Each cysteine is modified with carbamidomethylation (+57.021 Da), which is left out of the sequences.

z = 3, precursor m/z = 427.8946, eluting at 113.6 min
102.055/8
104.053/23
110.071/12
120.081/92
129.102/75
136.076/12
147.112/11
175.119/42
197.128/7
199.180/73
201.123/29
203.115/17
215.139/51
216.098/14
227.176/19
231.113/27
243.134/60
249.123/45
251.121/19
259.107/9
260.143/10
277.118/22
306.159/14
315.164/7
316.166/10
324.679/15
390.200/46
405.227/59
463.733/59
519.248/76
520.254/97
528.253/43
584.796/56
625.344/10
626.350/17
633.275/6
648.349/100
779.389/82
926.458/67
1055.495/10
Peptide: ILEFMKDVMR
Confidence: very high
Modified residues: none | Chemical formula: C57H96N14O15S2 | Monoisotopic mass: 1280.6621 Da | Explained intensity: 83% | Bonds covered: 9 of 9 | Organism: Mus musculus | Measured neutral mass: 1280.662 Da | Order not shown by the fragments: none
Fragment ions: 175.119 y1 +R, 306.159 y2 +M, 405.227 y3 +V, 203.115 y3 2+, 520.254 y4 +D, 648.349 y5 +K, 324.679 y5 2+, 779.389 y6 +M, 390.200 y6 2+, 926.458 y7 +F, 463.733 y7 2+, 1055.495 y8 +E, 528.253 y8 2+, 584.796 y9 2+ +L, 227.176 b2 +IL, 316.166 y5-NH3 2+, 519.248 y8-H2O 2+, 199.180 a2, 215.139 int(LE-CO), 243.134 int(LE), 249.123 int(EF-CO), 259.107 int(EF-H2O), 260.143 int(MK), 277.118 int(EF), 102.055 immonium E, 104.053 immonium M, 120.081 immonium F

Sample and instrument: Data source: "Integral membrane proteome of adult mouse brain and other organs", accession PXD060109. The sample analysed here came from Mus musculus. Experimental condition: genotype: wild type; material: spleen; extract: integral membrane fraction (carbonate-extracted); time: adult. enzyme=trypsin.